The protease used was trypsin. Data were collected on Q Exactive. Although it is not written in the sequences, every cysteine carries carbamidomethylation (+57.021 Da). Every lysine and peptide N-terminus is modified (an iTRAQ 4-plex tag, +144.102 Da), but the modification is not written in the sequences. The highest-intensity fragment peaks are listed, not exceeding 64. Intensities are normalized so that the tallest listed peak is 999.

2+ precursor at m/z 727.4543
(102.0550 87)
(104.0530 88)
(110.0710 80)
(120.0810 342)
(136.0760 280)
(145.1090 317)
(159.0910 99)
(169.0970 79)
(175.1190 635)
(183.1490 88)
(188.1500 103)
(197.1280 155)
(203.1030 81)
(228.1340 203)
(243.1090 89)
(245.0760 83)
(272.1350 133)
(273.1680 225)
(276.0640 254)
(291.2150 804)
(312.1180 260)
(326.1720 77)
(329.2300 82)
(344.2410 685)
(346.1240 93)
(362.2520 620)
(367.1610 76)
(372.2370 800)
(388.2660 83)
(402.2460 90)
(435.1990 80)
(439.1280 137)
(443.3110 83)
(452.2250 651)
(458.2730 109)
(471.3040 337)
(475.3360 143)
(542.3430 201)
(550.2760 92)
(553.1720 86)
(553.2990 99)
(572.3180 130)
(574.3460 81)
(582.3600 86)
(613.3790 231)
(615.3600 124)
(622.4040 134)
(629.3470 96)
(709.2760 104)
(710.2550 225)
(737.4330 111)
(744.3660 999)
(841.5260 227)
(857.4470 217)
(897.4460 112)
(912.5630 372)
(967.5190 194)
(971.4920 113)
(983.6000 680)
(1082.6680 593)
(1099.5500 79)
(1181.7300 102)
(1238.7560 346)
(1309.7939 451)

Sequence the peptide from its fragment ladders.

The precursor sits at m/z 727.4543 with charge 2+, so the neutral mass is 1452.894 Da.

y series, read from the C-terminus, starting from water plus a proton (19.018):
y1 175.1190: +156.1012 = R
y3 402.2460: +227.1270 = a gap that fits A + R, or L/I + N, or Q + V (order open)
y5 615.3600: +213.1140 = a gap that fits G + R, or N + V (order open)
y7 841.5260: +226.1660 = a gap consistent with L/I + L/I
y8 912.5630: +71.0370 = A
y9 983.6000: +71.0370 = A
y10 1082.6680: +99.0680 = V
y11 1181.7300: +99.0620 = V
y12 1238.7560: +57.0260 = G
Spacing between the final y ion and MH+: 215.15 = A with the terminal +144.10

For the b series, read from the N-terminus and start from a proton (1.007):
b? 273.1680: +272.1607 = a gap that fits Q, or A + G, after taking off the terminal +144.10 (order open)
b? 372.2370: +99.0690 = V
b? 471.3040: +99.0670 = V
b? 542.3430: +71.0390 = A
b? 613.3790: +71.0360 = A

What the steps support is AGVVAA<226.1660><213.1140><227.1270>R; they leave the rest open.

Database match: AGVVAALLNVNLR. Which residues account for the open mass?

226.1660 = LL (calculated 226.168)
213.1140 = NV (calculated 213.111)
227.1270 = NL (calculated 227.127)
The peptide's calculated mass is 1452.890 Da.

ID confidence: 99%
Peak assignments:
mz,ion
145.1090,whole tag
175.1190,y1
188.1500,a1
273.1680,b2
344.2410,a3
372.2370,b3
402.2460,y3
443.3110,a4
471.3040,b4
542.3430,b5
613.3790,b6
615.3600,y5
841.5260,y7
912.5630,y8
983.6000,y9
1082.6680,y10
1181.7300,y11
1238.7560,y12